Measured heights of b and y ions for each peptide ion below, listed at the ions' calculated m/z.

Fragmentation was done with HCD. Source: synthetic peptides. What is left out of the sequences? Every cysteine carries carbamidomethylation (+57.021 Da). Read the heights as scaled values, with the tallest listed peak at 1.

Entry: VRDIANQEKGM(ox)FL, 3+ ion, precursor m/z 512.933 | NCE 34
132.102,1.00 y1
279.170,0.39 y2
335.188,0.16 b6(2+)
371.204,0.09 b3
399.217,0.18 b7(2+)
426.206,0.09 y3
463.738,0.07 b8(2+)
484.288,0.27 b4
491.737,0.07 y8(2+)
527.255,0.09 y9(2+)
527.786,0.11 b9(2+)
555.325,0.48 b5
556.296,0.98 b10(2+)
611.322,0.16 y5
629.814,0.70 b11(2+)
669.368,0.93 b6
703.348,0.07 b12(2+)
740.365,0.11 y6
797.426,0.36 b7
926.469,0.70 b8
1054.564,0.07 b9

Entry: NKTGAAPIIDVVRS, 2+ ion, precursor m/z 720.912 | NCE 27
243.145,0.65 b2
262.151,0.03 y2
344.193,0.34 b3
361.219,0.02 y3
401.214,0.06 b4
449.771,0.01 y8(2+)
460.288,0.15 y4
472.251,0.18 b5
543.289,0.45 b6
575.315,0.09 y5
640.341,0.01 b7
663.891,0.21 y13(2+)
688.399,0.04 y6
753.425,0.03 b8
801.483,0.02 y7
866.509,0.02 b9
898.536,1.00 y8
969.573,0.35 y9
981.536,0.05 b10
1040.610,0.11 y10
1080.605,0.01 b11
1097.631,0.59 y11
1179.673,0.01 b12
1198.679,0.92 y12

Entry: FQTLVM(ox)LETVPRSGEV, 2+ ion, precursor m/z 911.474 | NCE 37
276.134,0.87 b2
377.182,0.48 b3
490.266,0.08 b4
547.283,0.04 y5
644.336,1.00 y6
743.405,0.21 y7
844.452,0.62 y8
973.495,0.49 y9
1086.579,0.45 y10
1233.614,0.18 y11
1332.683,0.13 y12

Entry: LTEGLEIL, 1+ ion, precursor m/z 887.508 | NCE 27
132.102,0.05 y1
215.139,0.16 b2
245.186,0.10 y2
344.182,0.08 b3
374.229,0.05 y3
401.203,0.46 b4
487.313,0.02 y4
514.287,0.42 b5
544.334,0.02 y5
643.330,1.00 b6
673.377,0.07 y6
756.414,0.33 b7
774.424,0.03 y7

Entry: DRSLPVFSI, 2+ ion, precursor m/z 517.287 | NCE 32
132.102,0.28 y1
219.134,0.71 y2
272.135,0.02 b2
285.156,0.16 b5(2+)
359.167,0.03 b3
366.202,0.06 y3
451.740,0.02 b8(2+)
472.251,0.31 b4
562.324,0.03 y5
569.304,0.04 b5
668.373,1.00 b6
815.441,0.70 b7
902.473,0.14 b8

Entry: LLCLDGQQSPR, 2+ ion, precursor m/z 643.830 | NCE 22
175.119,0.02 y1
227.175,0.23 b2
272.172,0.16 y2
359.204,0.18 y3
387.206,0.39 b3
487.262,0.10 y4
500.290,0.07 b4
530.746,1.00 y9(2+)
587.288,0.16 y10(2+)
615.317,0.15 b5
672.339,0.28 b6
787.369,0.41 y7
800.397,0.03 b7
900.453,0.29 y8
928.456,0.04 b8
1015.488,0.04 b9
1060.484,0.35 y9

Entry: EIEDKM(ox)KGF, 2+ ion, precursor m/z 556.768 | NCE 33
166.086,0.35 y1
223.108,0.37 y2
243.134,0.35 b2
313.670,0.06 y5(2+)
351.203,0.35 y3
371.184,0.19 y6(2+)
435.705,0.25 y7(2+)
474.229,0.31 b8(2+)
492.247,0.31 y8(2+)
498.238,0.28 y4
626.333,0.28 y5
741.360,0.49 y6
762.334,0.04 b6
870.403,1.00 y7
890.429,0.04 b7
947.450,0.05 b8

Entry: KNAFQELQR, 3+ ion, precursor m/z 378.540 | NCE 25
175.119,0.28 y1
208.634,0.09 y3(2+)
231.129,0.02 b4(2+)
243.145,0.07 b2
295.158,0.05 b5(2+)
303.178,0.74 y2
314.182,0.36 b3
359.680,0.02 b6(2+)
416.262,0.85 y3
461.251,0.41 b4
545.304,1.00 y4
589.309,0.15 b5
673.363,0.05 y5
718.352,0.17 b6

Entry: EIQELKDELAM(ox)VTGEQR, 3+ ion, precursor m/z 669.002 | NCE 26
175.119,0.04 y1
243.134,0.11 b2
295.648,0.04 y5(2+)
303.178,0.10 y2
345.182,0.03 y6(2+)
371.193,0.08 b3
418.700,0.17 y7(2+)
432.220,0.04 y3
454.219,0.09 y8(2+)
489.242,0.44 y4
493.245,0.03 b8(2+)
500.235,0.07 b4
510.761,0.01 y9(2+)
549.787,0.04 b9(2+)
585.306,0.10 b10(2+)
590.289,1.00 y5
613.319,0.07 b5
658.824,0.11 b11(2+)
689.358,0.65 y6
696.843,0.13 y12(2+)
753.385,0.12 y13(2+)
758.882,0.05 b13(2+)
817.906,0.21 y14(2+)
836.393,0.30 y7
856.441,0.04 b7
881.936,0.30 y15(2+)
907.430,0.14 y8
985.484,0.10 b8
1020.514,0.02 y9
1098.568,0.09 b9
1169.605,0.08 b10
1264.584,0.01 y11
1316.640,0.04 b11

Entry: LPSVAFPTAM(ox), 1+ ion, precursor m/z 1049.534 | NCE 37
166.053,0.54 y1
211.144,0.19 b2
237.090,0.75 y2
298.176,0.33 b3
338.138,0.21 y3
397.245,0.16 b4
435.191,1.00 y4
468.282,0.22 b5
582.259,0.13 y5
615.350,0.03 b6

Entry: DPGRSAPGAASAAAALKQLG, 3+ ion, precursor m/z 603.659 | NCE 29
189.123,0.32 y2
213.087,0.03 b2
257.124,0.03 b5(2+)
317.182,0.13 y3
341.169,0.01 b7(2+)
369.680,0.08 b8(2+)
386.240,0.03 y8(2+)
405.199,0.61 b9(2+)
426.210,0.03 b4
440.717,0.71 b10(2+)
445.277,0.38 y4
484.233,0.58 b11(2+)
519.752,0.53 b12(2+)
555.270,0.88 b13(2+)
558.361,0.38 y5
584.279,0.25 b6
590.789,0.61 b14(2+)
626.307,0.54 b15(2+)
629.398,0.49 y6
681.331,0.03 b7
682.849,0.21 b16(2+)
700.435,0.50 y7
738.353,0.08 b8
746.897,0.12 b17(2+)
771.472,0.38 y8
809.390,0.30 b9
810.926,1.00 b18(2+)
842.509,0.11 y9
880.427,0.26 b10
929.541,0.09 y10
967.459,0.08 b11
1038.496,0.08 b12
1180.571,0.03 b14
1251.608,0.04 b15
1364.692,0.07 b16